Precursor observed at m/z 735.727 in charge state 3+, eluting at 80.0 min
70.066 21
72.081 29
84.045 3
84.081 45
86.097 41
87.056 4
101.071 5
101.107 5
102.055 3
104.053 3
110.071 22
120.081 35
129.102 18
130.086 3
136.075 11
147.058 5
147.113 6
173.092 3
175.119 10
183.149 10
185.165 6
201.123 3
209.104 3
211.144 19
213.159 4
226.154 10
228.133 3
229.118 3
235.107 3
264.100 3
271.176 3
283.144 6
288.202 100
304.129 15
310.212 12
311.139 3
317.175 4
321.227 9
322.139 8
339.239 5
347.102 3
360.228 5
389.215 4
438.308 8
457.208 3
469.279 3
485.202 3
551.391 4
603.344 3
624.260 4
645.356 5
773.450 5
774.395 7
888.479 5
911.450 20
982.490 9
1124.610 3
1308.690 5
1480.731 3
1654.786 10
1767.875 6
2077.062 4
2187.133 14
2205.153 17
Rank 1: KPLVLC[Propionamide]GDLNVAHEEIDLR
Match confidence: very high
Modifications: propionamide on C6; Formula: C96H161N27O30S; Bonds covered: 14 of 18; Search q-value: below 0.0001; Observed mass: 2204.159 Da
Peak identities:
70.066  P immonium
72.081  V immonium
84.045  E-H2O immonium
84.081  K-NH3 immonium
86.097  L/I immonium
87.056  N immonium
101.107  a1
102.055  E immonium
110.071  H immonium
175.119  y1
185.165  LV-CO internal
201.123  DL-CO internal
209.104  AH internal
211.144  b4-NH3 2+
213.159  LV internal
226.154  b2
228.133  LN internal
229.118  DL internal
271.176  y2-NH3
288.202  y2
310.212  PLV internal
321.227  b3-H2O
339.239  b3
347.102  C[Propionamide]GD internal
438.308  b4
551.391  b5
603.344  b11-H2O 2+
645.356  y5
774.395  y6
911.450  y7
982.490  y8
1124.610  b10
1308.690  y11
1480.731  y13
1654.786  y14
1767.875  y15
2077.062  y18
2205.153  p

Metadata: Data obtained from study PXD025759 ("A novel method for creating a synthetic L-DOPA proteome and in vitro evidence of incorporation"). Source species: Homo sapiens. The sample: strain: SH-SY5Y; material: cell lysate tryptic digest (pooled, untreated cells); treatment: none (unconverted control digest); dose: none. Proteins were digested with trypsin. Which instrument? Q Exactive.